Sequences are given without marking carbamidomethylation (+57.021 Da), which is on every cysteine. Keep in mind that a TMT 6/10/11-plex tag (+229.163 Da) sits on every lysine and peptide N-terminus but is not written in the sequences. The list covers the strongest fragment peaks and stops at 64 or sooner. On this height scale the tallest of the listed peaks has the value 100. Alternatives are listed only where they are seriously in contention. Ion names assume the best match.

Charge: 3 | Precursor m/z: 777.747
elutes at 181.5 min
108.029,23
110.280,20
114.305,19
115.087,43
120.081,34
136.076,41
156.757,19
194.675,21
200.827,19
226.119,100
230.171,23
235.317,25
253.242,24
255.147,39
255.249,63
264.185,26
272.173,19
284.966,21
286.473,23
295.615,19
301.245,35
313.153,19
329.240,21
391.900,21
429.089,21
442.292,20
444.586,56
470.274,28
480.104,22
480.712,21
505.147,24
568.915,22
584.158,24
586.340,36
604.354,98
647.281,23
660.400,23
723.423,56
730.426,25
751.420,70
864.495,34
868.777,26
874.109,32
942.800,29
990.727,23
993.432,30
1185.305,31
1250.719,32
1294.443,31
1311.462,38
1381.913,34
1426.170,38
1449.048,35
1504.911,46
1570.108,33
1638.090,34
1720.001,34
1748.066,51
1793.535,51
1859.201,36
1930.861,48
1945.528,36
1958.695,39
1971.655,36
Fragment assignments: 120.081 = F immonium; 136.076 = Y immonium; 230.171 = cleaved tag; 255.147 = y2-NH3+; 272.173 = y2+; 301.245 = a1+; 329.240 = b1+; 470.274 = y4+; 586.340 = b4-H2O+; 604.354 = b4+; 723.423 = a5+; 730.426 = y6+; 751.420 = b5+
Assignment: VSTSFIPQYYADLFPTPR
Estimated confidence: 90%
Modifications: only the fixed ones
Chemical formula: C108[13C]4H164N23[15N]O30
Calculated monoisotopic mass: 2330.2150 Da
Bonds covered: 6 of 17
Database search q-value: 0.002
From protein: Methylcrotonoyl-CoA carboxylase subunit alpha, mitochondrial (A0A3Q2GJS0)
Protein positions: 473-490
Organism: Cyprinodon variegatus

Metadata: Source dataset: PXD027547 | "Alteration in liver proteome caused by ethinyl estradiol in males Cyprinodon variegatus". The sample was obtained from Cyprinodon variegatus. Conditions of this sample: run type: fraction series; material: liver; sex: male; TMT mix: 5 ethinyl estradiol 100 ng/L pools and 5 solvent control (DMSO) pools; time: 7 days exposure. Proteolysis was carried out with trypsin. Mass spectrometer: LTQ Orbitrap Elite.